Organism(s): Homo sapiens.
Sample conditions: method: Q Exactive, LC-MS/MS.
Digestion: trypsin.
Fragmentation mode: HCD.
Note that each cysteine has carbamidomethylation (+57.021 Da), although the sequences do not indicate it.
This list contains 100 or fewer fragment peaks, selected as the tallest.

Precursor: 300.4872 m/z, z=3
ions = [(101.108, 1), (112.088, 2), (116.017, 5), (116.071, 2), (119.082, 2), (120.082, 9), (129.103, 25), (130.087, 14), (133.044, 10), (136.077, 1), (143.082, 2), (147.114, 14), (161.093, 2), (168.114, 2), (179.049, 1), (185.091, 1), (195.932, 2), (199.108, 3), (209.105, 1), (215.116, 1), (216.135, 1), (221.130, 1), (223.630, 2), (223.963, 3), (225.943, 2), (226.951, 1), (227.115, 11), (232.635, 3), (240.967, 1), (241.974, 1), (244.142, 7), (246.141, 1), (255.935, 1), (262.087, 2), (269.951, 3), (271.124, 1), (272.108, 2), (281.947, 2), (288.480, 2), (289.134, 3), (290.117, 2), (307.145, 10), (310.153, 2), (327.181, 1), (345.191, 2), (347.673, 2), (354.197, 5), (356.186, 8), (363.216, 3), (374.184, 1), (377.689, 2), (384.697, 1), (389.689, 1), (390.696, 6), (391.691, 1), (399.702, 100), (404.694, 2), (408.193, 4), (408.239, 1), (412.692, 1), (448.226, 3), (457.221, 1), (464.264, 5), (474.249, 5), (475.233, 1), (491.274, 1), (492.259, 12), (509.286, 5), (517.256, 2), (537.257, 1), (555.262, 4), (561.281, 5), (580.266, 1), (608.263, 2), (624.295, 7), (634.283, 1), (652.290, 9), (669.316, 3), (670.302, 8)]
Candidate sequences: {"TSRFTCK": "confident, 99%"}
Molecular formula: C37H62N12O12S | Theoretical neutral mass: 898.4331 Da | Error: +7.4 ppm | Bonds covered: 6 of 6 | Precursor neutral mass: 898.440 Da | Order not shown by the fragments: none
Fragment ions: [(399.702, "y6(2+)"), (129.103, "y1-18"), (147.114, "y1"), (130.087, "y1-17"), (492.259, "b4"), (133.044, "immonium C(cam)"), (307.145, "y2"), (120.082, "immonium F"), (356.186, "y5(2+)"), (244.142, "internal SR"), (390.696, "y6-18(2+)"), (474.249, "b4-18"), (464.264, "a4"), (555.262, "y4"), (408.193, "y3"), (289.134, "y2-18"), (290.117, "y2-17"), (161.093, "a2"), (262.087, "internal TC"), (347.673, "y5-17(2+)"), (112.088, "immonium R-17"), (345.191, "b3"), (537.257, "y4-18"), (475.233, "b4-17"), (327.181, "b3-18"), (101.108, "immonium K")]